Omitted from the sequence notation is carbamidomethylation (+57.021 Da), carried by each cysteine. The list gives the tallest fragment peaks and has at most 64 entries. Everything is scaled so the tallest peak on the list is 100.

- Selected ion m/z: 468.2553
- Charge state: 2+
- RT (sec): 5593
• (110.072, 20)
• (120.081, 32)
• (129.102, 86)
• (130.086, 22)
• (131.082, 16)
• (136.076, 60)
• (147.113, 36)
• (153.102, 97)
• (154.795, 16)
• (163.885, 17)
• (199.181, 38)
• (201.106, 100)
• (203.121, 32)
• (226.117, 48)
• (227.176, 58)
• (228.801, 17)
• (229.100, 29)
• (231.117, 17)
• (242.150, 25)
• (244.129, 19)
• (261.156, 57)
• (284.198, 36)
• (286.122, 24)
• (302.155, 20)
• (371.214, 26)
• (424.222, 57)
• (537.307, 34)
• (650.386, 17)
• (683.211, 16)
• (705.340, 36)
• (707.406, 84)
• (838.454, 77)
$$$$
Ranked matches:
#1 PMGLLYNK | 0.99
Formula: C43H70N10O11S; Mass error: +1.5 ppm; Cleavages seen: 7 of 7; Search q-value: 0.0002
What each peak is: y1 = 147.113, y2 = 261.156, y3 = 424.222, y4 = 537.307, y5 = 650.386, y6 = 707.406, y7 = 838.454, b2 = 229.100, b3 = 286.122, y1-18 = 129.102, y1-17 = 130.086, y2-17 = 244.129, a2 = 201.106, int LL-28 = 199.181, int LL = 227.176, int GLL = 284.198, int MGL = 302.155, imm(Y) = 136.076

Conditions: organism=Homo sapiens. The sample: material: hemodialysis membrane eluate; clinical group: end stage renal disease; treatment: hemodialysis; extract: chaotropic buffer elution; time: day 5; method: Orbitrap Exploris 480 with FAIMS. Proteins were digested with trypsin. Tandem mass spectra were obtained by HCD.